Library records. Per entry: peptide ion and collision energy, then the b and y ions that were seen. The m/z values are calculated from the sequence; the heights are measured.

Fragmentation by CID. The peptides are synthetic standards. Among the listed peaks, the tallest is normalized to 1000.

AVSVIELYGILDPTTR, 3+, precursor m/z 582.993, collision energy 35
mass:171.113 | height:40 | annotation:b2
mass:175.119 | height:50 | annotation:y1
mass:189.111 | height:20 | annotation:y3++
mass:237.637 | height:130 | annotation:y4++
mass:258.145 | height:20 | annotation:b3
mass:276.167 | height:30 | annotation:y2
mass:295.151 | height:70 | annotation:y5++
mass:351.693 | height:160 | annotation:y6++
mass:357.213 | height:80 | annotation:b4
mass:377.214 | height:50 | annotation:y3
mass:408.235 | height:50 | annotation:y7++
mass:436.745 | height:100 | annotation:y8++
mass:470.297 | height:220 | annotation:b5
mass:474.267 | height:1000 | annotation:y4
mass:518.277 | height:290 | annotation:y9++
mass:574.819 | height:620 | annotation:y10++
mass:589.294 | height:790 | annotation:y5
mass:599.340 | height:110 | annotation:b6
mass:639.340 | height:160 | annotation:y11++
mass:695.882 | height:200 | annotation:y12++
mass:702.378 | height:610 | annotation:y6
mass:712.424 | height:190 | annotation:b7
mass:745.417 | height:90 | annotation:y13++
mass:788.933 | height:410 | annotation:y14++
mass:815.462 | height:40 | annotation:y7
mass:872.484 | height:90 | annotation:y8
mass:875.487 | height:190 | annotation:b8
mass:932.509 | height:260 | annotation:b9
mass:1035.547 | height:20 | annotation:y9
mass:1045.593 | height:640 | annotation:b10
mass:1158.677 | height:30 | annotation:b11
mass:1273.704 | height:40 | annotation:b12

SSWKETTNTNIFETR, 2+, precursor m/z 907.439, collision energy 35
mass:276.167 | height:130 | annotation:y2
mass:361.151 | height:30 | annotation:b3
mass:405.209 | height:80 | annotation:y3
mass:489.246 | height:60 | annotation:b4
mass:552.278 | height:360 | annotation:y4
mass:618.288 | height:280 | annotation:b5
mass:665.362 | height:120 | annotation:y5
mass:719.336 | height:150 | annotation:b6
mass:727.368 | height:370 | annotation:y12++
mass:779.405 | height:240 | annotation:y6
mass:820.384 | height:380 | annotation:b7
mass:863.923 | height:50 | annotation:y14++
mass:880.452 | height:340 | annotation:y7
mass:934.427 | height:30 | annotation:b8
mass:994.495 | height:380 | annotation:y8
mass:1035.474 | height:30 | annotation:b9
mass:1095.543 | height:500 | annotation:y9
mass:1149.517 | height:40 | annotation:b10
mass:1196.591 | height:1000 | annotation:y10
mass:1262.601 | height:100 | annotation:b11
mass:1325.633 | height:930 | annotation:y11
mass:1409.670 | height:50 | annotation:b12
mass:1453.728 | height:80 | annotation:y12
mass:1538.712 | height:120 | annotation:b13
mass:1639.807 | height:30 | annotation:y13

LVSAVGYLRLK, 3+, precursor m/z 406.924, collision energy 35
mass:213.160 | height:469 | annotation:b2
mass:375.237 | height:41 | annotation:y6++
mass:424.771 | height:41 | annotation:y7++
mass:460.290 | height:82 | annotation:y8++
mass:503.806 | height:1000 | annotation:y9++
mass:553.340 | height:286 | annotation:y10++

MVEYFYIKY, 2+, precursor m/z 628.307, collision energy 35
mass:182.081 | height:60 | annotation:y1
mass:231.116 | height:170 | annotation:b2
mass:310.176 | height:260 | annotation:y2
mass:360.159 | height:120 | annotation:b3
mass:423.260 | height:70 | annotation:y3
mass:513.253 | height:70 | annotation:y7++
mass:523.222 | height:100 | annotation:b4
mass:537.770 | height:310 | annotation:b8++
mass:562.787 | height:90 | annotation:y8++
mass:586.324 | height:270 | annotation:y4
mass:670.291 | height:150 | annotation:b5
mass:733.392 | height:220 | annotation:y5
mass:833.354 | height:180 | annotation:b6
mass:896.455 | height:350 | annotation:y6
mass:946.438 | height:1000 | annotation:b7
mass:1025.498 | height:900 | annotation:y7
mass:1074.533 | height:380 | annotation:b8
mass:1124.566 | height:90 | annotation:y8

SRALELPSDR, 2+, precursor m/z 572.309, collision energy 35
mass:175.119 | height:230 | annotation:y1
mass:244.140 | height:100 | annotation:b2
mass:290.146 | height:20 | annotation:y2
mass:315.178 | height:40 | annotation:b3
mass:377.178 | height:20 | annotation:y3
mass:384.224 | height:40 | annotation:b7++
mass:415.224 | height:20 | annotation:y7++
mass:427.740 | height:20 | annotation:b8++
mass:428.262 | height:80 | annotation:b4
mass:450.743 | height:20 | annotation:y8++
mass:474.231 | height:320 | annotation:y4
mass:485.254 | height:20 | annotation:b9++
mass:528.793 | height:70 | annotation:y9++
mass:557.304 | height:880 | annotation:b5
mass:587.315 | height:640 | annotation:y5
mass:670.388 | height:410 | annotation:b6
mass:716.357 | height:190 | annotation:y6
mass:767.441 | height:10 | annotation:b7
mass:829.441 | height:170 | annotation:y7
mass:854.473 | height:60 | annotation:b8
mass:900.479 | height:430 | annotation:y8
mass:969.500 | height:1000 | annotation:b9

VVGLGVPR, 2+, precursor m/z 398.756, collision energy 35
mass:199.144 | height:320 | annotation:b2
mass:256.166 | height:50 | annotation:b3
mass:272.172 | height:80 | annotation:y2
mass:299.687 | height:20 | annotation:y6++
mass:349.221 | height:20 | annotation:y7++
mass:369.250 | height:220 | annotation:b4
mass:371.240 | height:60 | annotation:y3
mass:426.271 | height:30 | annotation:b5
mass:428.262 | height:420 | annotation:y4
mass:525.340 | height:60 | annotation:b6
mass:541.346 | height:40 | annotation:y5
mass:598.367 | height:1000 | annotation:y6
mass:697.436 | height:20 | annotation:y7

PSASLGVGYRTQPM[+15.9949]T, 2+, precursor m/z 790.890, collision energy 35
mass:256.129 | height:20 | annotation:b3
mass:267.101 | height:10 | annotation:y2
mass:343.161 | height:30 | annotation:b4
mass:364.154 | height:500 | annotation:y3
mass:456.245 | height:80 | annotation:b5
mass:456.716 | height:30 | annotation:y7++
mass:492.212 | height:20 | annotation:y4
mass:494.764 | height:70 | annotation:b10++
mass:513.267 | height:50 | annotation:b6
mass:563.271 | height:20 | annotation:y10++
mass:593.260 | height:30 | annotation:y5
mass:609.317 | height:40 | annotation:b12++
mass:612.335 | height:140 | annotation:b7
mass:619.814 | height:20 | annotation:y11++
mass:657.844 | height:30 | annotation:b13++
mass:663.330 | height:20 | annotation:y12++
mass:669.357 | height:40 | annotation:b8
mass:698.848 | height:30 | annotation:y13++
mass:731.361 | height:440 | annotation:b14++
mass:742.364 | height:30 | annotation:y14++
mass:749.361 | height:210 | annotation:y6
mass:832.420 | height:50 | annotation:b9
mass:912.424 | height:140 | annotation:y7
mass:969.446 | height:800 | annotation:y8
mass:988.521 | height:120 | annotation:b10
mass:1068.514 | height:160 | annotation:y9
mass:1089.569 | height:80 | annotation:b11
mass:1125.536 | height:490 | annotation:y10
mass:1217.627 | height:1000 | annotation:b12
mass:1238.620 | height:70 | annotation:y11
mass:1325.652 | height:70 | annotation:y12
mass:1396.689 | height:30 | annotation:y13

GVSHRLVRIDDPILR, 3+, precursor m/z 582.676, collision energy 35
mass:453.275 | height:20 | annotation:b8++
mass:498.340 | height:450 | annotation:y4
mass:499.293 | height:110 | annotation:y8++
mass:567.331 | height:150 | annotation:b10++
mass:613.367 | height:30 | annotation:y5
mass:624.844 | height:1000 | annotation:b11++
mass:729.912 | height:20 | annotation:b13++
mass:786.454 | height:70 | annotation:b14++

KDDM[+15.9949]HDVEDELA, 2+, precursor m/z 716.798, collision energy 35
mass:359.156 | height:20 | annotation:b3
mass:493.698 | height:10 | annotation:b8++
mass:551.211 | height:130 | annotation:b9++
mass:576.251 | height:10 | annotation:y5
mass:615.733 | height:470 | annotation:b10++
mass:643.250 | height:20 | annotation:b5
mass:672.275 | height:1000 | annotation:b11++
mass:675.320 | height:30 | annotation:y6
mass:758.277 | height:30 | annotation:b6
mass:857.346 | height:60 | annotation:b7
mass:927.405 | height:10 | annotation:y8
mass:986.388 | height:50 | annotation:b8
mass:1074.441 | height:20 | annotation:y9
mass:1101.415 | height:50 | annotation:b9
mass:1189.468 | height:10 | annotation:y10
mass:1230.458 | height:40 | annotation:b10
mass:1304.495 | height:10 | annotation:y11

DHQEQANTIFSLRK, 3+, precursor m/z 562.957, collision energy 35
mass:252.169 | height:10 | annotation:y4++
mass:253.093 | height:230 | annotation:b2
mass:303.214 | height:20 | annotation:y2
mass:325.703 | height:110 | annotation:y5++
mass:355.149 | height:10 | annotation:b6++
mass:381.152 | height:60 | annotation:b3
mass:382.245 | height:90 | annotation:y6++
mass:412.170 | height:20 | annotation:b7++
mass:416.298 | height:50 | annotation:y3
mass:432.769 | height:50 | annotation:y7++
mass:462.694 | height:200 | annotation:b8++
mass:489.790 | height:50 | annotation:y8++
mass:503.330 | height:220 | annotation:y4
mass:510.194 | height:110 | annotation:b4
mass:519.236 | height:120 | annotation:b9++
mass:525.309 | height:610 | annotation:y9++
mass:589.338 | height:40 | annotation:y10++
mass:636.286 | height:30 | annotation:b11++
mass:638.253 | height:60 | annotation:b5
mass:650.398 | height:1000 | annotation:y5
mass:653.859 | height:170 | annotation:y11++
mass:692.828 | height:30 | annotation:b12++
mass:709.290 | height:440 | annotation:b6
mass:717.889 | height:810 | annotation:y12++
mass:763.482 | height:150 | annotation:y6
mass:770.879 | height:80 | annotation:b13++
mass:823.333 | height:60 | annotation:b7
mass:864.530 | height:70 | annotation:y7
mass:924.381 | height:110 | annotation:b8
mass:978.573 | height:30 | annotation:y8
mass:1037.465 | height:20 | annotation:b9

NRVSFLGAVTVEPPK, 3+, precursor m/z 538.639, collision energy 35
mass:185.614 | height:60 | annotation:b3++
mass:229.130 | height:10 | annotation:b4++
mass:244.166 | height:30 | annotation:y2
mass:271.151 | height:10 | annotation:b2
mass:335.692 | height:60 | annotation:y6++
mass:341.218 | height:500 | annotation:y3
mass:359.206 | height:60 | annotation:b6++
mass:370.220 | height:20 | annotation:b3
mass:385.226 | height:150 | annotation:y7++
mass:387.716 | height:40 | annotation:b7++
mass:420.745 | height:50 | annotation:y8++
mass:423.235 | height:300 | annotation:b8++
mass:449.256 | height:70 | annotation:y9++
mass:457.252 | height:20 | annotation:b4
mass:470.261 | height:240 | annotation:y4
mass:472.769 | height:760 | annotation:b9++
mass:505.798 | height:150 | annotation:y10++
mass:523.293 | height:700 | annotation:b10++
mass:569.329 | height:370 | annotation:y5
mass:572.827 | height:90 | annotation:b11++
mass:579.332 | height:30 | annotation:y11++
mass:604.320 | height:90 | annotation:b5
mass:622.848 | height:30 | annotation:y12++
mass:637.349 | height:1000 | annotation:b12++
mass:670.377 | height:690 | annotation:y6
mass:672.382 | height:50 | annotation:y13++
mass:685.875 | height:60 | annotation:b13++
mass:717.404 | height:120 | annotation:b6
mass:734.401 | height:80 | annotation:b14++
mass:750.433 | height:20 | annotation:y14++
mass:769.445 | height:140 | annotation:y7
mass:774.426 | height:40 | annotation:b7
mass:840.483 | height:20 | annotation:y8
mass:845.463 | height:220 | annotation:b8
mass:897.504 | height:50 | annotation:y9
mass:944.531 | height:60 | annotation:b9

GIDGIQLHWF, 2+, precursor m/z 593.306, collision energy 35
mass:171.113 | height:30 | annotation:b2
mass:286.140 | height:140 | annotation:b3
mass:343.161 | height:130 | annotation:b4
mass:352.166 | height:130 | annotation:y2
mass:422.229 | height:30 | annotation:y6++
mass:450.740 | height:30 | annotation:y7++
mass:456.245 | height:360 | annotation:b5
mass:489.224 | height:470 | annotation:y3
mass:508.253 | height:410 | annotation:y8++
mass:510.767 | height:180 | annotation:b9++
mass:564.795 | height:330 | annotation:y9++
mass:584.304 | height:680 | annotation:b6
mass:602.309 | height:310 | annotation:y4
mass:697.388 | height:290 | annotation:b7
mass:730.367 | height:1000 | annotation:y5
mass:834.447 | height:220 | annotation:b8
mass:843.451 | height:120 | annotation:y6
mass:900.473 | height:280 | annotation:y7
mass:1015.500 | height:600 | annotation:y8
mass:1020.526 | height:130 | annotation:b9